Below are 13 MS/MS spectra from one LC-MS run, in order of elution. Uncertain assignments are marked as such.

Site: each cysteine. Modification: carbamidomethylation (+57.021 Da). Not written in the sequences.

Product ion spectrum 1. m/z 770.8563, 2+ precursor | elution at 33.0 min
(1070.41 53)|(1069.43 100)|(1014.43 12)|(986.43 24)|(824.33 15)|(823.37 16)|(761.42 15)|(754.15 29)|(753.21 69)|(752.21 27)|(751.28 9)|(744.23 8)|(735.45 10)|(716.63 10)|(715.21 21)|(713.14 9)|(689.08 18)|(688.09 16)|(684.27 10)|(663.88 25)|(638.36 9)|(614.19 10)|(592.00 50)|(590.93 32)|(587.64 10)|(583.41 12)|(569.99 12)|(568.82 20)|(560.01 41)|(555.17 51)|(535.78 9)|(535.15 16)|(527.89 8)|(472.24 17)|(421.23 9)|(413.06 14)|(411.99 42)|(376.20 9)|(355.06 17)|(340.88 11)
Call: VDVSAPEQCPPEGR (90%)
Mods: only the fixed ones | Chemical formula: C63H101N19O24S | Precursor mass error: -0.5 ppm | Share of listed intensity explained: 35% | Order not shown by the fragments: V1-D2, S4-A5, P6-Q8, P10-R14
Labelled peaks: b5+ (472.24), y9++ (535.15), y5+ (555.17), y11++ (614.19), y12++ (663.88), y6+ (715.21), b9+ (986.43), y9+ (1069.43), y9+ isotope (1070.41)

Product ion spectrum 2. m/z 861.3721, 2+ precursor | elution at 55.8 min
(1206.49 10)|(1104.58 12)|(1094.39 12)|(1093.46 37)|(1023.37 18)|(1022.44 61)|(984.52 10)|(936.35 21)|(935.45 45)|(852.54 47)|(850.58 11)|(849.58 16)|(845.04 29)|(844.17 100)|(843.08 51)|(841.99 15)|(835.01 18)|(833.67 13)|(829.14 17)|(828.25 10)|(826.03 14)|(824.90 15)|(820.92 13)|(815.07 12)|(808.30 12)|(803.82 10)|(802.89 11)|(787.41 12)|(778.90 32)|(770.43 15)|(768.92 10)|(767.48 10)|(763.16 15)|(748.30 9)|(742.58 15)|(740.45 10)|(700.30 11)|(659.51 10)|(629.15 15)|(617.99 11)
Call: WEAELASPNDDGFDR (90%)
Mods: none | Chemical formula: C74H104N20O28 | Precursor mass error: -1.9 ppm | Share of listed intensity explained: 35% | Order not shown by the fragments: W1-E4, P8-R15
Labelled peaks: b5+ (629.15), b6+ (700.30), b7+ (787.41), precursor-H2O++ (852.54), y8+ (935.45), y8+ isotope (936.35), y9+ (1022.44), y9+ isotope (1023.37), y10+ (1093.46), y10+ isotope (1094.39), y11+ (1206.49)

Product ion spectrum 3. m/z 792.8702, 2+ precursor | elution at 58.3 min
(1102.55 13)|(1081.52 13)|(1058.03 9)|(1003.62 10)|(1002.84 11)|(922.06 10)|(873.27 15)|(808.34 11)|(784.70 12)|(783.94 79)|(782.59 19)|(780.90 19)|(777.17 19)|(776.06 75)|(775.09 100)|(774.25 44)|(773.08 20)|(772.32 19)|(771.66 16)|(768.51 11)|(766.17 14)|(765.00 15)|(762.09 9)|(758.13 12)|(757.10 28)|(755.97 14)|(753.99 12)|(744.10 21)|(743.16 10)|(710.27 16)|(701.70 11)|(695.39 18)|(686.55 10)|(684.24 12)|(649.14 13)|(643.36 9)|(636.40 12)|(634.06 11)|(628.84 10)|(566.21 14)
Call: QNSSSCLLEDIYR (90%)
Mods: only the fixed ones | Chemical formula: C65H105N19O25S | Precursor mass error: +0.6 ppm | Share of listed intensity explained: 19% | Order not shown by the fragments: Q1-S5, C6-L7, D10-R13
Labelled peaks: y4+ (566.21), y5+ (695.39), precursor-H2O++ (783.94), y6+ (808.34), b8-NH3+ (873.27), y8+ (1081.52)

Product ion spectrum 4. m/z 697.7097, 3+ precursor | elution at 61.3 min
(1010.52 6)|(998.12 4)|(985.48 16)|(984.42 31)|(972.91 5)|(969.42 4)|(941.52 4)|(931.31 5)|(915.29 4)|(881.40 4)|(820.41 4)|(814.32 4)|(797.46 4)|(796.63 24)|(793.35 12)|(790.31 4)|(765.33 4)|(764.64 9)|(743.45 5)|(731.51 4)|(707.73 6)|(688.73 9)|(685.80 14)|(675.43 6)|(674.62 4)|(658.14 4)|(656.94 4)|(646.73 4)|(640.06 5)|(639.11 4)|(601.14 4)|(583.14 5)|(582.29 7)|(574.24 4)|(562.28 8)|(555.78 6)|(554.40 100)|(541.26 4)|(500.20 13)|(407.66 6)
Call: VMVGLPTTGGAPPVAPVEEAAK (90%)
Mods: none | Chemical formula: C93H155N23O29S | Precursor mass error: -0.4 ppm | Share of listed intensity explained: 62% | Order not shown by the fragments: V1-V3, G4-L5, P6-T8, G9-A11, P13-V14, P16-A21
Labelled peaks: y8++ (407.66), b5+ (500.20), b12++ (541.26), y11++ (554.40), y14++ (646.73), y15-NH3++ or y15-H2O++ (688.73), y7+ (743.45), y17++ (796.63), y8+ (814.32), y19++ (881.40), b21++ (972.91), b11+ (984.42), b11+ isotope (985.48), y10+ (1010.52)

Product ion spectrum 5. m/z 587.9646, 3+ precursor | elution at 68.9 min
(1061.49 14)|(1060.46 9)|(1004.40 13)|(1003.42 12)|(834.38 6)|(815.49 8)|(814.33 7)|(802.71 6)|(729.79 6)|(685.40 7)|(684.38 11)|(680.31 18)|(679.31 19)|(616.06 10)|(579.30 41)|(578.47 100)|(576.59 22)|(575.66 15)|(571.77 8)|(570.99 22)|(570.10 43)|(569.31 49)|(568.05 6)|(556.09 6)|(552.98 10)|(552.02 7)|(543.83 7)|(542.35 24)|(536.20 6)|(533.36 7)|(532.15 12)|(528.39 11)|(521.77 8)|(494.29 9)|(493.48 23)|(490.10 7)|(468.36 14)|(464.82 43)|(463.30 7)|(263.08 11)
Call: KPQNPLEEFFEVER (90%)
Mods: none | Chemical formula: C80H120N20O25 | Precursor mass error: -0.8 ppm | Share of listed intensity explained: 13% | Order not shown by the fragments: K1-N4, P5-F9, E11-V12, E13-R14
Labelled peaks: b4+ (468.36), y4+ (532.15), b9++ (542.35), b10++ (616.06), y5+ (679.31), b12++ (729.79)

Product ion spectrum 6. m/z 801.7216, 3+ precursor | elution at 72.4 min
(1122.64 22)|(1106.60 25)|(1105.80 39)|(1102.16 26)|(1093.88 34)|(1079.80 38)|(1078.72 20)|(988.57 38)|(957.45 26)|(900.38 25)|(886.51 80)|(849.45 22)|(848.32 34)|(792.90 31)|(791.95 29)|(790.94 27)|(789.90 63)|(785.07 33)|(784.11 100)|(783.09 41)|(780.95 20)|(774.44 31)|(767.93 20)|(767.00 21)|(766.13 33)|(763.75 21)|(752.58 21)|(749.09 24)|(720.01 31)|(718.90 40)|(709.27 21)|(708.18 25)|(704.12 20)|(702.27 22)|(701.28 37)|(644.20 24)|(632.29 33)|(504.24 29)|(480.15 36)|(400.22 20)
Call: TVGAVAEVTEEEAEENLQDTIR (60%)
Labelled peaks: a5+ (400.22), y4+ (504.24), y5+ (632.29), b13++ (644.20), b14++ (708.18), b15-H2O++ (763.75), b17++ (886.51), b10+ (957.45), y8+ or y17++ (988.57), y20++ (1102.16)

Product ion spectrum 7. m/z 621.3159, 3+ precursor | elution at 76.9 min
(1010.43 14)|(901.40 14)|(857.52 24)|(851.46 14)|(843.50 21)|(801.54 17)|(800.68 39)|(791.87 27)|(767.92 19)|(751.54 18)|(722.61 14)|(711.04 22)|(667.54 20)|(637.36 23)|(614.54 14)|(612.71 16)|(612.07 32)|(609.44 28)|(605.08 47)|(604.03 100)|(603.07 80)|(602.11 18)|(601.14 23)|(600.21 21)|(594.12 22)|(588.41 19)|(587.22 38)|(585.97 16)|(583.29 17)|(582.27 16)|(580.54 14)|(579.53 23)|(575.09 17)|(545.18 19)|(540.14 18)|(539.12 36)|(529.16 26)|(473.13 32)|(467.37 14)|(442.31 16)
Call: IDVPLM(ox)YIGEDASPGLR (90%)
Mods: oxidation on M6 | Chemical formula: C82H132N20O27S | Precursor mass error: -1.8 ppm | Share of listed intensity explained: 15% | Order not shown by the fragments: I1-V3, P4-I8, G9-D11, P14-R17
Labelled peaks: y4+ (442.31), y5+ (529.16), y6-H2O+ (582.27), y6-NH3+ (583.29), y6+ (600.21), b12++ (667.54), y14++ (767.92), y9+ (901.40)

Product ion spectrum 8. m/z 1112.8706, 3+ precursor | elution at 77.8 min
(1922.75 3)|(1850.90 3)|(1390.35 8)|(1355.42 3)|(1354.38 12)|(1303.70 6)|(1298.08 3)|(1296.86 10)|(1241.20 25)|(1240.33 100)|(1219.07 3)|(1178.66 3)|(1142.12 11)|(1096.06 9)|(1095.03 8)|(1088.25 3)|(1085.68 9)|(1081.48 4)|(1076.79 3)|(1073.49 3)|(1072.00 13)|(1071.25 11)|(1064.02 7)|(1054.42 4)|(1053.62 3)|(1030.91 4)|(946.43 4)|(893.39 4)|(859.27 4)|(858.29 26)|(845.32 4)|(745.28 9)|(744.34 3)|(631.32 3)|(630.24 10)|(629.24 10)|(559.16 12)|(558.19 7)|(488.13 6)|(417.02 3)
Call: (ac)-STDAAAADIPVPQVEATADPVVETTTDAPAGDAK (90%)
Mods: acetylation on the N-terminus | Chemical formula: C141H226N36O57 | Precursor mass error: +0.2 ppm | Share of listed intensity explained: 70% | Order not shown by the fragments: S1-A4, P10-V11, P12-V22, E23-T24, P29-K34
Labelled peaks: b4+ (417.02), b5+ (488.13), y6+ (558.19), b6+ (559.16), y7+ (629.24), b7+ (630.24), b7+ isotope (631.32), y8+ (744.34), b8+ (745.28), y9+ (845.32), b9+ (858.29), b9+ isotope (859.27), y10+ (946.43), b11+ (1054.42), b22-H2O++ (1072.00), b22++ (1081.48), y23++ (1142.12), y25++ (1240.33), y26++ or b26++ (1296.86), y27++ or b27++ (1354.38), b28++ (1390.35)

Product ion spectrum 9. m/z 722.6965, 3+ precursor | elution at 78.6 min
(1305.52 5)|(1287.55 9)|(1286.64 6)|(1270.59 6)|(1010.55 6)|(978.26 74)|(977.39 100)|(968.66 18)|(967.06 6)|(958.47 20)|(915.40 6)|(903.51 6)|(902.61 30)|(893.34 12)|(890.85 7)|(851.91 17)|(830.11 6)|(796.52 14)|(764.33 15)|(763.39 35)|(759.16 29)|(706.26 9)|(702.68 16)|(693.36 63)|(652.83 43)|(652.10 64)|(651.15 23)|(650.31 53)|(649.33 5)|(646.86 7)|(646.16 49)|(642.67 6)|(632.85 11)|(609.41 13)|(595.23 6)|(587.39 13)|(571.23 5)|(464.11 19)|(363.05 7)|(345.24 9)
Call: LVPFNPAYEDASVLWTESK (90%)
Mods: none | Chemical formula: C101H148N22O31 | Precursor mass error: -0.2 ppm | Share of listed intensity explained: 67% | Order not shown by the fragments: L1-V2, P3-N5, P6-Y8, E9-A11
Labelled peaks: y3-H2O+ (345.24), y3+ (363.05), y4+ (464.11), b5+ (571.23), b11++ (609.41), y11++ (632.85), y5+ (650.31), y5+ isotope (651.15), b12++ (652.83), b13-H2O++ (693.36), b13++ (702.68), b14++ (759.16), y6+ (763.39), y6+ isotope (764.33), b15++ (851.91), b16-H2O++ (893.34), b16++ or b8+ (902.61), b17-H2O++ or b17-NH3++ (958.47), b17++ (967.06), y17-H2O++ (968.66), y17++ (977.39), b18++ (1010.55), b12-H2O+ (1286.64), b12-NH3+ (1287.55)

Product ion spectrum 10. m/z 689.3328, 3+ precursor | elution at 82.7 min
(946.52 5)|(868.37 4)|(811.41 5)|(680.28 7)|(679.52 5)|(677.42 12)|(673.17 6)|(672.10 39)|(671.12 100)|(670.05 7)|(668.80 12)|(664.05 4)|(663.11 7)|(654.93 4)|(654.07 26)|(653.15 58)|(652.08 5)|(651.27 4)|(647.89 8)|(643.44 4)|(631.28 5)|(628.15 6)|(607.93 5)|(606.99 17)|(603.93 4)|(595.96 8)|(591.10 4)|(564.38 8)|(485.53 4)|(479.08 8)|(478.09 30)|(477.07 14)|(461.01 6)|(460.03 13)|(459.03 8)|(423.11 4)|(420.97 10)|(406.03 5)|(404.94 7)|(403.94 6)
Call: NTVEDEAVVLGAGAFEM(ox)AAR (60%)
Labelled peaks: b11++ (564.38), y7+ (811.41), y8+ (868.37), b19++ (946.52)

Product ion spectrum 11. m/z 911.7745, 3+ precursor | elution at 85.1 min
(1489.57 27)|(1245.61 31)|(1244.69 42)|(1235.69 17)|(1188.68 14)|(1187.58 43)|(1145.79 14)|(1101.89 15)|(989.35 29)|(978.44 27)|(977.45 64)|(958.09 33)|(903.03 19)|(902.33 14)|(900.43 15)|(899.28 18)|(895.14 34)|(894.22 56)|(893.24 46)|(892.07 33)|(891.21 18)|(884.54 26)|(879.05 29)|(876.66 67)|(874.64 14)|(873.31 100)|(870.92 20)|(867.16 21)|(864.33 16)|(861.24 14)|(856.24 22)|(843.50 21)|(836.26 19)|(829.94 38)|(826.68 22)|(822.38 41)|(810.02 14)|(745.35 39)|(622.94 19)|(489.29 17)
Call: MALDDLCGLTGENVGPLPGYVEDAVK (90%)
Mods: only the fixed ones | Chemical formula: C118H189N29O41S2 | Precursor mass error: -0.7 ppm | Share of listed intensity explained: 46% | Order not shown by the fragments: M1-C7, G8-L9, T10-V14, P16-L17, P18-K26
Labelled peaks: y9++ (489.29), y12++ (622.94), b14++ (745.35), y16++ or b16++ (822.38), y17++ (873.31), b17++ (879.05), y19++ (958.09), y9+ (977.45), y9+ isotope (978.44), b9+ (989.35), y11+ (1187.58), y11+ isotope (1188.68), b24-H2O++ (1235.69), y12+ or b24++ (1244.69), b14+ (1489.57)

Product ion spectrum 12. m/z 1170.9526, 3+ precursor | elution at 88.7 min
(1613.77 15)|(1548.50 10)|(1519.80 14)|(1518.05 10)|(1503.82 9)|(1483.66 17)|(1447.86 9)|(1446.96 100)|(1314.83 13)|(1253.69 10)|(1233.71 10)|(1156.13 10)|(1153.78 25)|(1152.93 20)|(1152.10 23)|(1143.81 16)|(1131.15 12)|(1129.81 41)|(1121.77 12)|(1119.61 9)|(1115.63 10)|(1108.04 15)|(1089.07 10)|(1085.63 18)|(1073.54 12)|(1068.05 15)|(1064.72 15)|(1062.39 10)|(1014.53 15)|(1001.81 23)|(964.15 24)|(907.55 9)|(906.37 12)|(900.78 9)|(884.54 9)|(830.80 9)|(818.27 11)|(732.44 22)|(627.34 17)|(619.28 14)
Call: SGFDVLPPATEAGAAVTGPLPVPLPGSVSDGTAPIPR (60%)
Labelled peaks: b6+ (619.28), y13++ (627.34), y15++ (732.44), y17++ (830.80), b9+ (884.54), y20++ (964.15), y21++ (1014.53), b23++ (1073.54), b24++ (1129.81), y13+ (1253.69), y31++ (1446.96), b16+ (1483.66)

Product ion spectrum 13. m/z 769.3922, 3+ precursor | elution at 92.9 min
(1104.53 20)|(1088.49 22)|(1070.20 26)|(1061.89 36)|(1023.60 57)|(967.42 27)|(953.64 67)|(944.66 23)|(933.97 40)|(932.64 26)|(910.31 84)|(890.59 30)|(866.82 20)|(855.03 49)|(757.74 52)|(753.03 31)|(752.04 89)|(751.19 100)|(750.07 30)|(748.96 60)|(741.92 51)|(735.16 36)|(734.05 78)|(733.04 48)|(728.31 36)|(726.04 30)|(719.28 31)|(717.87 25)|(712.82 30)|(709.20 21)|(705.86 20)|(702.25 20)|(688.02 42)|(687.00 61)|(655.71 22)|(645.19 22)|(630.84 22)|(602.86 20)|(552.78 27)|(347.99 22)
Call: AIAAISAGNDDFIGTMIAEAINK (90%)
Mods: none | Chemical formula: C100H164N26O34S | Precursor mass error: -3.3 ppm | Share of listed intensity explained: 19% | Order not shown by the fragments: A1-I2, A3-I5, G8-T15, M16-I17, E19-A20, N22-K23
Labelled peaks: y6+ (645.19), b15++ (709.20), y16++ (855.03), b18++ (866.82), y17++ (890.59), y18++ (933.97), b20++ (967.42), b21++ (1023.60), y21++ (1061.89)

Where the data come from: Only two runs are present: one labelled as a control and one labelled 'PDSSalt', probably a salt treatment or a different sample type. The proteins had been digested by trypsin. The data were collected using CID fragmentation. MS2 resolution: low (0.5 m/z tolerance).